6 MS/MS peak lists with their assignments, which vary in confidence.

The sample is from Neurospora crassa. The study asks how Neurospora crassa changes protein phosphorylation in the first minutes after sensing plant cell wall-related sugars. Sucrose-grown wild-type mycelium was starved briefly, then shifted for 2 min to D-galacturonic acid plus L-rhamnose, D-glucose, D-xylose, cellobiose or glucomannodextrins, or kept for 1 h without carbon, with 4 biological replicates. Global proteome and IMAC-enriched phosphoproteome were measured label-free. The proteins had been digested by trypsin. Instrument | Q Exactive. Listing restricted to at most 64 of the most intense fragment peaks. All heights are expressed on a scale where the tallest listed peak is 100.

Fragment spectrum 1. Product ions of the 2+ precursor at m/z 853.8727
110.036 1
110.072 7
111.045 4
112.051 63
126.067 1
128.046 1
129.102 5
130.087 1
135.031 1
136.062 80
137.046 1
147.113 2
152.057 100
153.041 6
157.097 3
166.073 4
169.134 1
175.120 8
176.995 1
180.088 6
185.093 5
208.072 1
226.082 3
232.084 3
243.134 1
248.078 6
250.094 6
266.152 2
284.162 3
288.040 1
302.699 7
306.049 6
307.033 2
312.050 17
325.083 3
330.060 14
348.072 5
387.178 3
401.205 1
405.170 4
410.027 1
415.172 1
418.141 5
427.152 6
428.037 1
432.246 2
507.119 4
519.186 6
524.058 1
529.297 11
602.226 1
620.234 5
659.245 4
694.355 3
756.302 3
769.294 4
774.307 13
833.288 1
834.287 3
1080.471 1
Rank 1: SPVSSSGGHNTS[Phospho]PPTSK 55%; or SPVSSSGGHNT[Phospho]SPPTSK 20%
What each peak is for the leading candidate:
110.036 1 n/a
110.072 7 imm(H)
111.045 4 n/a
112.051 63 n/a
126.067 1 n/a
128.046 1 n/a
129.102 5 y1-H2O
130.087 1 y1-NH3
135.031 1 n/a
136.062 80 n/a
137.046 1 n/a
147.113 2 y1
152.057 100 n/a
153.041 6 n/a
157.097 3 a2
166.073 4 n/a
169.134 1 n/a
175.120 8 n/a
176.995 1 n/a
180.088 6 n/a
185.093 5 b2
208.072 1 n/a
226.082 3 n/a
232.084 3 n/a
243.134 1 n/a
248.078 6 n/a
250.094 6 n/a
266.152 2 b3-H2O
284.162 3 b3
288.040 1 n/a
302.699 7 n/a
306.049 6 n/a
307.033 2 n/a
312.050 17 n/a
325.083 3 n/a
330.060 14 n/a
348.072 5 n/a
387.178 3 n/a
401.205 1 n/a
405.170 4 n/a
410.027 1 n/a
415.172 1 n/a
418.141 5 n/a
427.152 6 n/a
428.037 1 n/a
432.246 2 y4
507.119 4 n/a
519.186 6 n/a
524.058 1 n/a
529.297 11 y5
602.226 1 n/a
620.234 5 n/a
659.245 4 n/a
694.355 3 n/a
756.302 3 n/a
769.294 4 n/a
774.307 13 n/a
833.288 1 n/a
834.287 3 n/a
1080.471 1 b12-H3PO4

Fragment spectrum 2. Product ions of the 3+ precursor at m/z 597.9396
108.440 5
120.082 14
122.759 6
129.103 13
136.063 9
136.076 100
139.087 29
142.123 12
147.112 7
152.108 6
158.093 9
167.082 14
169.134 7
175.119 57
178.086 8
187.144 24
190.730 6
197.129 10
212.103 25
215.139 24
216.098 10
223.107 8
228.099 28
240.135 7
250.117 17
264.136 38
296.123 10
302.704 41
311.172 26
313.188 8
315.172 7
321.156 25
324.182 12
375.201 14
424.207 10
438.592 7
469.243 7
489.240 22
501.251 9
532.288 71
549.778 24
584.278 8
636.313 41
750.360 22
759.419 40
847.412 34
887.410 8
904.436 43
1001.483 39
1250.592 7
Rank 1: LTNPTS[Phospho]PPGPNFNAER 90%; or LTNPT[Phospho]SPPGPNFNAER 5%
Chemical formula: C74H115N22O28P
Share of listed intensity explained: 46%
What each peak is for the leading candidate:
108.440 5 n/a
120.082 14 imm(F)
122.759 6 n/a
129.103 13 n/a
136.063 9 n/a
136.076 100 n/a
139.087 29 n/a
142.123 12 n/a
147.112 7 n/a
152.108 6 n/a
158.093 9 y1-NH3
167.082 14 n/a
169.134 7 n/a
175.119 57 y1
178.086 8 n/a
187.144 24 a2
190.730 6 n/a
197.129 10 b2-H2O
212.103 25 NP internal
215.139 24 b2
216.098 10 TN internal
223.107 8 n/a
228.099 28 n/a
240.135 7 n/a
250.117 17 n/a
264.136 38 n/a
296.123 10 n/a
302.704 41 n/a
311.172 26 b3-H2O
313.188 8 n/a
315.172 7 n/a
321.156 25 n/a
324.182 12 n/a
375.201 14 y3
424.207 10 y7²⁺
438.592 7 n/a
469.243 7 n/a
489.240 22 y4
501.251 9 y9²⁺
532.288 71 n/a
549.778 24 y10²⁺
584.278 8 y11-H3PO4²⁺
636.313 41 y5
750.360 22 y6
759.419 40 n/a
847.412 34 y7
887.410 8 y8-NH3
904.436 43 y8
1001.483 39 y9
1250.592 7 n/a

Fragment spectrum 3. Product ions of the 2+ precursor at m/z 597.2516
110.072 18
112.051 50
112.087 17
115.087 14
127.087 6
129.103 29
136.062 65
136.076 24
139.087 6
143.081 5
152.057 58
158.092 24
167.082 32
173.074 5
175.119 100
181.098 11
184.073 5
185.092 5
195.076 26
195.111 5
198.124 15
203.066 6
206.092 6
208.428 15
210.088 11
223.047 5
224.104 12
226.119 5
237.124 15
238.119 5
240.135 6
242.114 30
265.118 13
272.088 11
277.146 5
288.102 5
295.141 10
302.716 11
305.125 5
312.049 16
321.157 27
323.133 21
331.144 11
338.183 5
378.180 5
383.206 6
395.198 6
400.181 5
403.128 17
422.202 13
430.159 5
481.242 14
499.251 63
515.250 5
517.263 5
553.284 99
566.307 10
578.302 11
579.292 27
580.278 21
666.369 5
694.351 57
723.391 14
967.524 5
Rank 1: SDS[Phospho]TGLPGSHR 45%; or S[Phospho]DSTGLPGSHR 35%; or SDST[Phospho]GLPGSHR 20%
What each peak is for the leading candidate:
110.072 18 imm(H)
112.051 50 n/a
112.087 17 imm(R-NH3)
115.087 14 n/a
127.087 6 n/a
129.103 29 n/a
136.062 65 n/a
136.076 24 n/a
139.087 6 n/a
143.081 5 n/a
152.057 58 n/a
158.092 24 y1-NH3
167.082 32 n/a
173.074 5 n/a
175.119 100 y1
181.098 11 n/a
184.073 5 n/a
185.092 5 n/a
195.076 26 n/a
195.111 5 n/a
198.124 15 n/a
203.066 6 b2
206.092 6 n/a
208.428 15 n/a
210.088 11 n/a
223.047 5 n/a
224.104 12 PGS-H2O internal
226.119 5 n/a
237.124 15 n/a
238.119 5 n/a
240.135 6 n/a
242.114 30 PGS internal
265.118 13 n/a
272.088 11 b3-H3PO4
277.146 5 y5²⁺
288.102 5 n/a
295.141 10 n/a
302.716 11 n/a
305.125 5 n/a
312.049 16 n/a
321.157 27 n/a
323.133 21 n/a
331.144 11 n/a
338.183 5 n/a
378.180 5 n/a
383.206 6 n/a
395.198 6 n/a
400.181 5 n/a
403.128 17 n/a
422.202 13 n/a
430.159 5 b5-H3PO4
481.242 14 n/a
499.251 63 n/a
515.250 5 n/a
517.263 5 n/a
553.284 99 y5
566.307 10 n/a
578.302 11 n/a
579.292 27 n/a
580.278 21 n/a
666.369 5 y6
694.351 57 n/a
723.391 14 y7
967.524 5 n/a

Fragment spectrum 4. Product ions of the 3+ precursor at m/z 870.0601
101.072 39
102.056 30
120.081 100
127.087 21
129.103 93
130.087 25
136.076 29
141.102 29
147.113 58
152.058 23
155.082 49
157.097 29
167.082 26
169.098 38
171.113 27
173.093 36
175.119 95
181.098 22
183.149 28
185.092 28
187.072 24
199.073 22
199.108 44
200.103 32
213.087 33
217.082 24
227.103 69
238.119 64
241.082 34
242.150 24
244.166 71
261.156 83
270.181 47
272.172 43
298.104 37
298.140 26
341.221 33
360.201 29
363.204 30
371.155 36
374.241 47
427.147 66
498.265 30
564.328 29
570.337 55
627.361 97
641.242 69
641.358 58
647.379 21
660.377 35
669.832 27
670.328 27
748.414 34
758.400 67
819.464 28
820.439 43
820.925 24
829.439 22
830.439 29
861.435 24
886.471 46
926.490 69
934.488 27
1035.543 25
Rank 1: ATES[Phospho]IAGESVANSEFTDATSSVIGGK 40%; or ATESIAGESVANS[Phospho]EFTDATSSVIGGK 20%; or ATESIAGES[Phospho]VANSEFTDATSSVIGGK 15%; or AT[Phospho]ESIAGESVANSEFTDATSSVIGGK 10%
What each peak is for the leading candidate:
101.072 39 n/a
102.056 30 imm(E)
120.081 100 imm(F)
127.087 21 n/a
129.103 93 y1-H2O
130.087 25 y1-NH3
136.076 29 n/a
141.102 29 n/a
147.113 58 y1
152.058 23 n/a
155.082 49 b2-H2O
157.097 29 n/a
167.082 26 n/a
169.098 38 n/a
171.113 27 n/a
173.093 36 b2
175.119 95 n/a
181.098 22 n/a
183.149 28 n/a
185.092 28 n/a
187.072 24 n/a
199.073 22 n/a
199.108 44 n/a
200.103 32 n/a
213.087 33 n/a
217.082 24 n/a
227.103 69 n/a
238.119 64 n/a
241.082 34 n/a
242.150 24 IAG internal
244.166 71 n/a
261.156 83 y3
270.181 47 VIG internal
272.172 43 n/a
298.104 37 n/a
298.140 26 n/a
341.221 33 n/a
360.201 29 n/a
363.204 30 n/a
371.155 36 b4-H3PO4
374.241 47 y4
427.147 66 n/a
498.265 30 n/a
564.328 29 n/a
570.337 55 n/a
627.361 97 n/a
641.242 69 n/a
641.358 58 n/a
647.379 21 y7
660.377 35 n/a
669.832 27 n/a
670.328 27 n/a
748.414 34 y8
758.400 67 n/a
819.464 28 y9
820.439 43 n/a
820.925 24 n/a
829.439 22 n/a
830.439 29 n/a
861.435 24 n/a
886.471 46 n/a
926.490 69 n/a
934.488 27 y10
1035.543 25 y11

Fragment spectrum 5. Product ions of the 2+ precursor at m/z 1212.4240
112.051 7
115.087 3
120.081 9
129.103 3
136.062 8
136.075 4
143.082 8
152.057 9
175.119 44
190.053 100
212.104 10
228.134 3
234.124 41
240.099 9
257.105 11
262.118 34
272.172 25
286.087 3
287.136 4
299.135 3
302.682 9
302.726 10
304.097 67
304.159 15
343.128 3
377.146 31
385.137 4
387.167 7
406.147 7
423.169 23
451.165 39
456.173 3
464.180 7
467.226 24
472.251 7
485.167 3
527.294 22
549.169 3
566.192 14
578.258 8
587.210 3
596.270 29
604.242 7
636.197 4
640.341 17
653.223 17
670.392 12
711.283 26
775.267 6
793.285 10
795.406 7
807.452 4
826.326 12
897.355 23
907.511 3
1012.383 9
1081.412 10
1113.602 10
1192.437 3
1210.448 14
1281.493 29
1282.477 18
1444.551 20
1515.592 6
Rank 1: [Acetyl]-M[Oxidation]NFDSGTAYAES[Phospho]DADDEYER 99%
Chemical formula: C96H135N24O46PS
Share of listed intensity explained: 74%
What each peak is:
112.051 7 n/a
115.087 3 n/a
120.081 9 imm(F)
129.103 3 n/a
136.062 8 n/a
136.075 4 imm(Y)
143.082 8 n/a
152.057 9 n/a
175.119 44 y1
190.053 100 b1
212.104 10 n/a
228.134 3 n/a
234.124 41 NF-CO internal
240.099 9 b2-CH4SO
257.105 11 n/a
262.118 34 NF internal
272.172 25 n/a
286.087 3 b2-H2O
287.136 4 y2-NH3
299.135 3 n/a
302.682 9 n/a
302.726 10 n/a
304.097 67 b2
304.159 15 y2
343.128 3 n/a
377.146 31 NFD internal
385.137 4 n/a
387.167 7 b3-CH4SO
406.147 7 n/a
423.169 23 a3
451.165 39 b3
456.173 3 n/a
464.180 7 NFDS internal
467.226 24 y3
472.251 7 n/a
485.167 3 n/a
527.294 22 n/a
549.169 3 b4-NH3
566.192 14 b4
578.258 8 y4-H2O
587.210 3 n/a
596.270 29 y4
604.242 7 n/a
636.197 4 b5-NH3
640.341 17 n/a
653.223 17 b5
670.392 12 n/a
711.283 26 y5
775.267 6 n/a
793.285 10 b7-H2O
795.406 7 n/a
807.452 4 n/a
826.326 12 y6
897.355 23 y7
907.511 3 n/a
1012.383 9 y8
1081.412 10 y9-H3PO4
1113.602 10 n/a
1192.437 3 n/a
1210.448 14 y10-H3PO4
1281.493 29 y11-H3PO4
1282.477 18 n/a
1444.551 20 y12-H3PO4
1515.592 6 y13-H3PO4

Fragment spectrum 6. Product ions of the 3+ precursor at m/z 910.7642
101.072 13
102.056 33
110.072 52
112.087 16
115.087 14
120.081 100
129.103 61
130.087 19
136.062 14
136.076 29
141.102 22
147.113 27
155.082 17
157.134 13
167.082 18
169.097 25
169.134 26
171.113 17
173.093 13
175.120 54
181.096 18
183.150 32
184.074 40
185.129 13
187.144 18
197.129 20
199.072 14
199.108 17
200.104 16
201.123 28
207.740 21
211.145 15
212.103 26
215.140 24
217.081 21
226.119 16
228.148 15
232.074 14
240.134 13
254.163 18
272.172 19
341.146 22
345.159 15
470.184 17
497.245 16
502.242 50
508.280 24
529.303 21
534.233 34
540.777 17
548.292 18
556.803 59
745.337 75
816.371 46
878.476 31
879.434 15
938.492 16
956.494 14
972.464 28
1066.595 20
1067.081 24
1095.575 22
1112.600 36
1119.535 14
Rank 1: ARPVSAGFSSELLS[Phospho]EFGVAPNEEEK 25%; or ARPVSAGFSS[Phospho]ELLSEFGVAPNEEEK 20%; or ARPVSAGFS[Phospho]SELLSEFGVAPNEEEK 20%; or ARPVS[Phospho]AGFSSELLSEFGVAPNEEEK 20%
What each peak is for the leading candidate:
101.072 13 n/a
102.056 33 imm(E)
110.072 52 n/a
112.087 16 imm(R-NH3)
115.087 14 n/a
120.081 100 imm(F)
129.103 61 y1-H2O
130.087 19 y1-NH3
136.062 14 n/a
136.076 29 n/a
141.102 22 n/a
147.113 27 y1
155.082 17 n/a
157.134 13 n/a
167.082 18 n/a
169.097 25 n/a
169.134 26 n/a
171.113 17 n/a
173.093 13 n/a
175.120 54 n/a
181.096 18 n/a
183.150 32 n/a
184.074 40 n/a
185.129 13 n/a
187.144 18 n/a
197.129 20 n/a
199.072 14 n/a
199.108 17 n/a
200.104 16 n/a
201.123 28 n/a
207.740 21 n/a
211.145 15 n/a
212.103 26 n/a
215.140 24 n/a
217.081 21 n/a
226.119 16 n/a
228.148 15 b2
232.074 14 n/a
240.134 13 n/a
254.163 18 n/a
272.172 19 n/a
341.146 22 PNE internal
345.159 15 n/a
470.184 17 n/a
497.245 16 n/a
502.242 50 n/a
508.280 24 n/a
529.303 21 n/a
534.233 34 n/a
540.777 17 n/a
548.292 18 n/a
556.803 59 n/a
745.337 75 y6
816.371 46 y7
878.476 31 n/a
879.434 15 n/a
938.492 16 n/a
956.494 14 n/a
972.464 28 y9
1066.595 20 n/a
1067.081 24 n/a
1095.575 22 n/a
1112.600 36 n/a
1119.535 14 y10